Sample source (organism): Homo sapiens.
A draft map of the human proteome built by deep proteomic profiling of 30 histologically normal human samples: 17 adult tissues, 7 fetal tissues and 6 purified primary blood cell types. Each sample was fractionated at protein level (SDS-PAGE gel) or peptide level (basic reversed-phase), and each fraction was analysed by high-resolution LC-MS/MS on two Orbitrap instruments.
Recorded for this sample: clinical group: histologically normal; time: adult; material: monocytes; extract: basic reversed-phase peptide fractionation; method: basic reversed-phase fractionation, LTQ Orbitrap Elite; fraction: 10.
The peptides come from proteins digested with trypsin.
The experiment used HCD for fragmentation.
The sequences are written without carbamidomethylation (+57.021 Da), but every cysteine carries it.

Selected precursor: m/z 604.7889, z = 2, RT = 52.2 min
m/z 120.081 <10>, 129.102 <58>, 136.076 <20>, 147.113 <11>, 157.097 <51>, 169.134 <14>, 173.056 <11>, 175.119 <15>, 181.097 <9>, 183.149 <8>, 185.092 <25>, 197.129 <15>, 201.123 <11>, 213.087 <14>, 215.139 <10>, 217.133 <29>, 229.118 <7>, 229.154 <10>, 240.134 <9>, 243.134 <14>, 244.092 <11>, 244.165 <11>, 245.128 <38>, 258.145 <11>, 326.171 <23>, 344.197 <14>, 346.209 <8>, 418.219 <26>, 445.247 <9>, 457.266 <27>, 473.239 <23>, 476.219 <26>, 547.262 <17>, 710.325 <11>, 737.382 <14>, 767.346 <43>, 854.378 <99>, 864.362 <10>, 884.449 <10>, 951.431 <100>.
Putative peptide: [Carbamyl]-LTPSGYEWGR
Confidence in the match: 99%
Formula: C54H77N15O17
Precursor error: +0.9 ppm
Intensity explained: 58%
From protein: Pre-mRNA-processing-splicing factor 8 (PRPF8, Q6P2Q9)
Protein positions: 2230-2239
Neutral mass: 1207.563 Da
Residues whose order the peaks leave open: W8-G9
Fragment assignments: 175.12: y1 +R; 418.22: y3 +WG; 547.26: y4 +E; 710.33: y5 +Y; 767.35: y6 +G; 854.38: y7 +S; 951.43: y8 +P; 476.22: y8^2; 157.10: b1 +[Carbamyl]-L; 258.15: b2 +T; 240.13: b2-H2O; 129.10: a1; 185.09: internal PS; 136.08: immonium Y